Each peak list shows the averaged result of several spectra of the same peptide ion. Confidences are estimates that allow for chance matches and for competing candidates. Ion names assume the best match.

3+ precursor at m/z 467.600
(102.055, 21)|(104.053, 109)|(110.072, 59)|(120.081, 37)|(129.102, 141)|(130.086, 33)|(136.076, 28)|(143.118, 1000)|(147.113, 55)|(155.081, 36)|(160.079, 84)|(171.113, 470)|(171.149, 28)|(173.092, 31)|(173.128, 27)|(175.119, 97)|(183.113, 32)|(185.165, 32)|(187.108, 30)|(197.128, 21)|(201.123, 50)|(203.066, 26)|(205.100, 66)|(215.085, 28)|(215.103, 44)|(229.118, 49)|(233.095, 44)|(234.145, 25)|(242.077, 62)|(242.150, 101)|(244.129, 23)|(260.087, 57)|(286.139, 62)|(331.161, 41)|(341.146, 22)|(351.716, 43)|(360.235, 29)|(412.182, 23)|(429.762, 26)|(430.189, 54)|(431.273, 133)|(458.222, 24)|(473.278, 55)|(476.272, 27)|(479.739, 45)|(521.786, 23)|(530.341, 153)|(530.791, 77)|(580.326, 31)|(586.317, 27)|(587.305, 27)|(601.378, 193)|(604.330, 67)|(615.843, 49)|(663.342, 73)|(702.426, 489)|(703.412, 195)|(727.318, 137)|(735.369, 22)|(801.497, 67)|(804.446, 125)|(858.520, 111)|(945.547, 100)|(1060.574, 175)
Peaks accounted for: 360.235 -> y3, 431.273 -> y4, 530.341 -> y5, 601.378 -> y6, 702.426 -> y7, 351.716 -> y7^2, 801.497 -> y8, 858.520 -> y9, 429.762 -> y9^2, 945.547 -> y10, 473.278 -> y10^2, 1060.574 -> y11, 530.791 -> y11^2, 580.326 -> y12^2, 615.843 -> y13^2, 171.113 -> b2, 242.150 -> b3, 521.786 -> y11-18^2, 143.118 -> a2, 155.081 -> int. TA-18, 173.092 -> int. TA, 173.128 -> int. VT-28, 183.113 -> int. VT-18, 187.108 -> int. VD-28, 201.123 -> int. VT, 203.066 -> int. DS, 215.103 -> int. VD, 242.077 -> int. DSG-18, 244.129 -> int. SGV, 260.087 -> int. DSG, 286.139 -> int. AVD
Match: AVAVDSGVTAVAKRG (prob. 0.99)
Monoisotopic mass: 1399.7783 Da; Explained intensity: 67%; Backbone bonds with an ion: 11 of 14

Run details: This one is from Escherichia coli. Fragmentation technique: HCD.